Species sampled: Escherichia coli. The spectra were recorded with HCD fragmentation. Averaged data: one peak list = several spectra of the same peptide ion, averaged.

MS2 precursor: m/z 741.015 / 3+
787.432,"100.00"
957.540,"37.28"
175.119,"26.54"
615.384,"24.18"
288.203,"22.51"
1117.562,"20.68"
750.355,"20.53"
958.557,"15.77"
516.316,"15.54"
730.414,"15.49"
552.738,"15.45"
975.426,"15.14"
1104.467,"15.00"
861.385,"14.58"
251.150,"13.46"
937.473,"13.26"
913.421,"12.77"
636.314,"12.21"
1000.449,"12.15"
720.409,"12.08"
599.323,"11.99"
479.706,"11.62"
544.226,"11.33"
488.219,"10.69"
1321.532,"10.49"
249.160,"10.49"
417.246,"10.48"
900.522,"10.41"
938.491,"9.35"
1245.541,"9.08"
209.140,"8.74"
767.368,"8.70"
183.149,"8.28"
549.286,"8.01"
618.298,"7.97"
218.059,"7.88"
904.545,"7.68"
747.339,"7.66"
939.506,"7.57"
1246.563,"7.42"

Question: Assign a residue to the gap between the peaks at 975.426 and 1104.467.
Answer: The gap equals 129.041 and corresponds to glutamate (E), which has a residue mass of 129.043.

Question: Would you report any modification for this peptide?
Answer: Reportable modification: yes; oxidation on N7 and carbamidomethylation on C10.

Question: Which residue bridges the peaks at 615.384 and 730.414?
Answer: The residue mass of aspartate (D) is 115.027, which matches the gap of 115.030.

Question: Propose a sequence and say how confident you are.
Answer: LHVHDEN(ox)NEC(cam)GIGDVVEIR
Confidence: firm

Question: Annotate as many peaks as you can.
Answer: y1 = 175.119, int C(cam)G = 218.059, b2 = 251.150, y2 = 288.203, y3 = 417.246, b8-17^2 = 479.706, b8^2 = 488.219, y4 = 516.316, b9-17^2 = 544.226, b9^2 = 552.738, y5 = 615.384, y6 = 730.414, y7 = 787.432, b7 = 861.385, y8 = 900.522, y9 = 957.540, y9+i = 958.557, b8 = 975.426, b9 = 1104.467, y10 = 1117.562, b11 = 1321.532

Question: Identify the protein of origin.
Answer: Small ribosomal subunit protein uS17 (rpsQ, P0AG63), residues 44 to 62.